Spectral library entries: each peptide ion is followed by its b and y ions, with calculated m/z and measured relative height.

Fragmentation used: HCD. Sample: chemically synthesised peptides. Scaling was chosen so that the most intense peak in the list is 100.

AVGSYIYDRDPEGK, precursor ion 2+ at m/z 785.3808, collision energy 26
moz 147.113 int 5 annotation y1 | moz 171.113 int 11 annotation b2 | moz 204.134 int 32 annotation y2 | moz 228.134 int 4 annotation b3 | moz 315.166 int 7 annotation b4 |
moz 333.177 int 3 annotation y3 | moz 430.230 int 100 annotation y4 | moz 478.230 int 6 annotation b5 | moz 545.257 int 2 annotation y5 | moz 546.770 int 2 annotation y9++ |
moz 591.314 int 5 annotation b6 | moz 628.301 int 7 annotation y10++ | moz 671.817 int 8 annotation y11++ | moz 683.817 int 1 annotation b12++ | moz 700.328 int 48 annotation y12++ |
moz 701.358 int 15 annotation y6 | moz 749.862 int 8 annotation y13++ | moz 754.377 int 2 annotation b7 | moz 816.385 int 10 annotation y7 | moz 869.404 int 5 annotation b8 |
moz 979.448 int 29 annotation y8 | moz 1025.505 int 4 annotation b9 | moz 1092.532 int 17 annotation y9 | moz 1140.532 int 71 annotation b10 | moz 1237.585 int 1 annotation b11 |
moz 1255.595 int 8 annotation y10 | moz 1342.627 int 2 annotation y11 | moz 1366.627 int 12 annotation b12 | moz 1399.649 int 11 annotation y12 | moz 1423.649 int 3 annotation b13

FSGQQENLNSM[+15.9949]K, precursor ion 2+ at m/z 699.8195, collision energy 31
moz 147.113 int 38 annotation y1 | moz 235.108 int 97 annotation b2 | moz 294.148 int 29 annotation y2 | moz 381.180 int 79 annotation y3 | moz 420.188 int 40 annotation b4 |
moz 490.229 int 14 annotation y8++ | moz 495.223 int 85 annotation y4 | moz 548.246 int 25 annotation b5 | moz 582.769 int 23 annotation y10++ | moz 608.307 int 44 annotation y5 |
moz 626.285 int 15 annotation y11++ | moz 722.350 int 85 annotation y6 | moz 851.393 int 100 annotation y7 | moz 979.451 int 100 annotation y8 | moz 1164.531 int 50 annotation y10 |
moz 1251.563 int 15 annotation y11 | moz 1252.526 int 14 annotation b11

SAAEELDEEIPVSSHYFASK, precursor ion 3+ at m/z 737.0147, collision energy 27
moz 147.113 int 4 annotation y1 | moz 159.076 int 45 annotation b2 | moz 230.114 int 30 annotation b3 | moz 234.145 int 4 annotation y2 | moz 305.182 int 4 annotation y3 |
moz 359.156 int 18 annotation b4 | moz 452.250 int 5 annotation y4 | moz 463.722 int 4 annotation y8++ | moz 488.199 int 19 annotation b5 | moz 513.256 int 1 annotation y9++ |
moz 561.783 int 66 annotation y10++ | moz 601.283 int 9 annotation b6 | moz 615.314 int 5 annotation y5 | moz 618.325 int 12 annotation y11++ | moz 682.846 int 7 annotation y12++ |
moz 716.310 int 3 annotation b7 | moz 747.367 int 11 annotation y13++ | moz 752.373 int 4 annotation y6 | moz 804.881 int 29 annotation y14++ | moz 839.405 int 5 annotation y7 |
moz 845.352 int 3 annotation b8 | moz 861.423 int 25 annotation y15++ | moz 925.944 int 26 annotation y16++ | moz 926.437 int 39 annotation y8 | moz 974.395 int 6 annotation b9 |
moz 990.465 int 15 annotation y17++ | moz 1025.505 int 5 annotation y9 | moz 1025.984 int 19 annotation y18++ | moz 1087.479 int 2 annotation b10 | moz 1122.558 int 100 annotation y10 |
moz 1235.642 int 6 annotation y11 | moz 1364.684 int 2 annotation y12 | moz 1493.727 int 1 annotation y13 | moz 1608.754 int 1 annotation y14

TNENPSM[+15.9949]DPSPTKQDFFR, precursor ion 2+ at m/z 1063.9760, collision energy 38
moz 175.119 int 16 annotation y1 | moz 216.098 int 32 annotation b2 | moz 322.187 int 5 annotation y2 | moz 345.140 int 18 annotation b3 | moz 459.183 int 9 annotation b4 |
moz 469.256 int 40 annotation y3 | moz 563.288 int 1 annotation y9++ | moz 584.283 int 12 annotation y4 | moz 611.814 int 17 annotation y10++ | moz 643.268 int 1 annotation b6 |
moz 669.328 int 1 annotation y11++ | moz 708.309 int 1 annotation b13++ | moz 712.341 int 15 annotation y5 | moz 834.888 int 9 annotation y14++ | moz 840.436 int 8 annotation y6 |
moz 905.331 int 1 annotation b8 | moz 941.484 int 3 annotation y7 | moz 1038.537 int 28 annotation y8 | moz 1125.569 int 8 annotation y9 | moz 1222.621 int 100 annotation y10 |
moz 1337.648 int 7 annotation y11

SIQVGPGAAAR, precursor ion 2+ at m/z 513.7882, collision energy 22
moz 175.119 int 2 annotation y1 | moz 201.123 int 24 annotation b2 | moz 246.156 int 3 annotation y2 | moz 271.656 int 3 annotation y6++ | moz 300.167 int 5 annotation y7++ |
moz 317.193 int 7 annotation y3 | moz 329.182 int 67 annotation b3 | moz 349.701 int 1 annotation y8++ | moz 388.230 int 2 annotation y4 | moz 413.730 int 90 annotation y9++ |
moz 428.250 int 29 annotation b4 | moz 445.252 int 1 annotation y5 | moz 470.272 int 2 annotation y10++ | moz 485.272 int 18 annotation b5 | moz 542.305 int 49 annotation y6 |
moz 582.325 int 1 annotation b6 | moz 599.326 int 100 annotation y7 | moz 639.346 int 1 annotation b7 | moz 698.394 int 55 annotation y8 | moz 710.383 int 1 annotation b8 |
moz 781.420 int 1 annotation b9 | moz 826.453 int 26 annotation y9 | moz 852.457 int 1 annotation b10

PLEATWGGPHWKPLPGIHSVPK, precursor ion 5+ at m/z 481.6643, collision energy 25
moz 147.113 int 3 annotation y1 | moz 211.144 int 13 annotation b2 | moz 244.166 int 17 annotation y2 | moz 278.833 int 1 annotation y8+++ | moz 284.166 int 2 annotation y5++ |
moz 340.187 int 11 annotation b3 | moz 348.878 int 5 annotation y10+++ | moz 411.224 int 18 annotation b4 | moz 417.745 int 26 annotation y8++ | moz 430.266 int 3 annotation y4 |
moz 453.603 int 2 annotation y12+++ | moz 499.289 int 4 annotation y13+++ | moz 512.271 int 22 annotation b5 | moz 522.814 int 4 annotation y10++ | moz 524.277 int 3 annotation b14+++ |
moz 531.640 int 5 annotation y14+++ | moz 550.647 int 13 annotation y15+++ | moz 567.325 int 2 annotation y5 | moz 569.654 int 100 annotation y16+++ | moz 613.330 int 1 annotation b17+++ |
moz 631.681 int 20 annotation y17+++ | moz 665.363 int 3 annotation y18+++ | moz 680.409 int 2 annotation y6 | moz 680.844 int 1 annotation b12++ | moz 689.043 int 3 annotation y19+++ |
moz 737.430 int 2 annotation y7 | moz 834.483 int 7 annotation y8

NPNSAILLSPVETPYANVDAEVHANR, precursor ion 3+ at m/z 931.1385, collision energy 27
moz 175.119 int 6 annotation y1 | moz 212.103 int 29 annotation b2 | moz 249.133 int 2 annotation y4++ | moz 289.162 int 10 annotation y2 | moz 298.667 int 1 annotation y5++ |
moz 326.146 int 10 annotation b3 | moz 360.199 int 23 annotation y3 | moz 398.707 int 8 annotation y7++ | moz 413.178 int 15 annotation b4 | moz 456.220 int 9 annotation y8++ |
moz 484.215 int 40 annotation b5 | moz 497.258 int 41 annotation y4 | moz 505.754 int 3 annotation y9++ | moz 562.776 int 6 annotation y10++ | moz 596.326 int 26 annotation y5 |
moz 597.299 int 60 annotation b6 | moz 598.294 int 22 annotation y11++ | moz 679.826 int 4 annotation y12++ | moz 710.383 int 43 annotation b7 | moz 725.369 int 13 annotation y6 |
moz 728.352 int 81 annotation y13++ | moz 778.876 int 36 annotation y14++ | moz 796.406 int 28 annotation y7 | moz 823.467 int 42 annotation b8 | moz 843.398 int 12 annotation y15++ |
moz 892.932 int 3 annotation y16++ | moz 910.499 int 36 annotation b9 | moz 911.433 int 57 annotation y8 | moz 941.458 int 98 annotation y17++ | moz 984.974 int 81 annotation y18++ |
moz 1007.552 int 2 annotation b10 | moz 1010.501 int 21 annotation y9 | moz 1041.516 int 35 annotation y19++ | moz 1098.058 int 32 annotation y20++ | moz 1106.620 int 4 annotation b11 |
moz 1124.544 int 41 annotation y10 | moz 1154.600 int 22 annotation y21++ | moz 1190.119 int 8 annotation y22++ | moz 1195.581 int 24 annotation y11 | moz 1233.635 int 8 annotation y23++ |
moz 1235.663 int 6 annotation b12 | moz 1290.656 int 3 annotation y24++ | moz 1336.711 int 7 annotation b13 | moz 1358.645 int 11 annotation y12 | moz 1455.698 int 100 annotation y13 |
moz 1556.745 int 19 annotation y14 | moz 1685.788 int 8 annotation y15 | moz 1784.856 int 2 annotation y16 | moz 1881.909 int 6 annotation y17 | moz 1968.941 int 2 annotation y18

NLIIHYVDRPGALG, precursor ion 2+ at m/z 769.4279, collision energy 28
moz 228.134 int 63 annotation b2 | moz 341.218 int 86 annotation b3 | moz 414.235 int 13 annotation y5 | moz 454.302 int 16 annotation b4 | moz 542.780 int 68 annotation y10++ |
moz 562.814 int 2 annotation b9++ | moz 570.336 int 20 annotation y6 | moz 591.361 int 26 annotation b5 | moz 599.322 int 39 annotation y11++ | moz 655.864 int 33 annotation y12++ |
moz 675.370 int 12 annotation b12++ | moz 685.363 int 17 annotation y7 | moz 712.406 int 7 annotation y13++ | moz 731.912 int 17 annotation b13++ | moz 754.425 int 15 annotation b6 |
moz 784.431 int 43 annotation y8 | moz 853.493 int 6 annotation b7 | moz 947.495 int 76 annotation y9 | moz 968.520 int 6 annotation b8 | moz 1084.553 int 100 annotation y10 |
moz 1124.621 int 8 annotation b9 | moz 1197.637 int 65 annotation y11 | moz 1310.722 int 13 annotation y12

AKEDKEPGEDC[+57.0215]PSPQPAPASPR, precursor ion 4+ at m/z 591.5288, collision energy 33
moz 175.119 int 1 annotation y1 | moz 200.139 int 5 annotation b2 | moz 264.150 int 21 annotation y5++ | moz 272.172 int 2 annotation y2 | moz 299.669 int 1 annotation y6++ |
moz 329.182 int 2 annotation b3 | moz 348.195 int 9 annotation y7++ | moz 351.177 int 1 annotation b6++ | moz 359.204 int 3 annotation y3 | moz 412.225 int 1 annotation y8++ |
moz 428.214 int 1 annotation b8++ | moz 430.241 int 5 annotation y4 | moz 444.209 int 2 annotation b4 | moz 460.751 int 3 annotation y9++ | moz 481.873 int 4 annotation b13+++ |
moz 492.735 int 1 annotation b9++ | moz 514.224 int 2 annotation b14+++ | moz 527.294 int 100 annotation y5 | moz 550.249 int 3 annotation b10++ | moz 556.911 int 1 annotation b15+++ |
moz 572.304 int 2 annotation b5 | moz 589.261 int 1 annotation b16+++ | moz 598.331 int 6 annotation y6 | moz 630.264 int 21 annotation b11++ | moz 678.790 int 3 annotation b12++ |
moz 695.383 int 75 annotation y7 | moz 701.346 int 6 annotation b6 | moz 722.306 int 36 annotation b13++ | moz 770.833 int 3 annotation b14++ | moz 798.399 int 1 annotation b7 |
moz 823.442 int 1 annotation y8 | moz 834.862 int 17 annotation b15++ | moz 920.495 int 3 annotation y9 | moz 984.463 int 1 annotation b9 | moz 1099.490 int 2 annotation b10 |
moz 1259.521 int 2 annotation b11 | moz 1443.606 int 1 annotation b13

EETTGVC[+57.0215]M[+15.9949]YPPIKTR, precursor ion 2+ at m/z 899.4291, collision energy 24
moz 175.119 int 9 annotation y1 | moz 259.092 int 7 annotation b2 | moz 276.167 int 11 annotation y2 | moz 404.262 int 52 annotation y3 | moz 591.294 int 7 annotation y9++ |
moz 614.398 int 7 annotation y5 | moz 617.278 int 10 annotation b6 | moz 669.339 int 30 annotation y11++ | moz 711.451 int 100 annotation y6 | moz 719.863 int 49 annotation y12++ |
moz 770.387 int 70 annotation y13++ | moz 834.908 int 24 annotation y14++ | moz 874.515 int 25 annotation y7 | moz 924.344 int 10 annotation b8 | moz 1021.550 int 16 annotation y8 |
moz 1087.407 int 27 annotation b9 | moz 1181.581 int 55 annotation y9 | moz 1337.670 int 8 annotation y11 | moz 1394.597 int 7 annotation b12

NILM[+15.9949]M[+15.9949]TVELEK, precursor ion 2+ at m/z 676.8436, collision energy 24
moz 147.113 int 14 annotation y1 | moz 228.134 int 100 annotation b2 | moz 276.155 int 9 annotation y2 | moz 341.218 int 43 annotation b3 | moz 389.239 int 13 annotation y3 |
moz 488.254 int 8 annotation b4 | moz 506.738 int 14 annotation y8++ | moz 518.282 int 16 annotation y4 | moz 563.280 int 88 annotation y9++ | moz 617.350 int 6 annotation y5 |
moz 619.822 int 14 annotation y10++ | moz 718.398 int 11 annotation y6 | moz 736.337 int 2 annotation b6 | moz 865.434 int 31 annotation y7 | moz 964.448 int 6 annotation b8 |
moz 1012.469 int 57 annotation y8 | moz 1077.532 int 2 annotation b9 | moz 1125.553 int 77 annotation y9 | moz 1206.574 int 3 annotation b10

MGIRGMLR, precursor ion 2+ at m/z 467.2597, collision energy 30
moz 175.119 int 100 annotation y1 | moz 189.069 int 14 annotation b2 | moz 288.203 int 6 annotation y2 | moz 302.153 int 4 annotation b3 | moz 316.687 int 6 annotation y5++ |
moz 373.229 int 4 annotation y6++ | moz 401.739 int 8 annotation y7++ | moz 458.254 int 54 annotation b4 | moz 476.265 int 45 annotation y4 | moz 515.276 int 4 annotation b5 |
moz 646.316 int 26 annotation b6 | moz 759.400 int 46 annotation b7 | moz 802.472 int 11 annotation y7

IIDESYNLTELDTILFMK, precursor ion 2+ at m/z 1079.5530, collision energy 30
moz 147.113 int 40 annotation y1 | moz 227.175 int 48 annotation b2 | moz 278.153 int 21 annotation y2 | moz 342.202 int 59 annotation b3 | moz 425.222 int 46 annotation y3 |
moz 471.245 int 20 annotation b4 | moz 538.306 int 67 annotation y4 | moz 867.464 int 26 annotation y7 | moz 948.467 int 16 annotation b8 | moz 980.549 int 25 annotation y8 |
moz 1109.591 int 55 annotation y9 | moz 1210.639 int 100 annotation y10 | moz 1323.723 int 25 annotation y11 | moz 1437.766 int 49 annotation y12

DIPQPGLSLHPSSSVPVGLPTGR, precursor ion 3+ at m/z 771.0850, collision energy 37
moz 175.119 int 7 annotation y1 | moz 229.118 int 8 annotation b2 | moz 232.140 int 1 annotation y2 | moz 272.166 int 1 annotation y5++ | moz 326.171 int 1 annotation b3 |
moz 398.737 int 7 annotation y8++ | moz 430.241 int 32 annotation y4 | moz 543.325 int 4 annotation y5 | moz 600.346 int 23 annotation y6 | moz 627.346 int 2 annotation y13++ |
moz 695.875 int 8 annotation y14++ | moz 699.415 int 7 annotation y7 | moz 795.934 int 2 annotation y16++ | moz 796.468 int 75 annotation y8 | moz 852.476 int 1 annotation y17++ |
moz 880.986 int 2 annotation y18++ | moz 895.536 int 5 annotation y9 | moz 921.504 int 1 annotation b9 | moz 929.513 int 41 annotation y19++ | moz 982.568 int 6 annotation y10 |
moz 1042.068 int 2 annotation y21++ | moz 1069.600 int 6 annotation y11 | moz 1156.632 int 9 annotation y12 | moz 1253.685 int 100 annotation y13 | moz 1390.744 int 14 annotation y14 |
moz 1503.828 int 3 annotation y15 | moz 1590.860 int 1 annotation y16 | moz 1858.018 int 1 annotation y19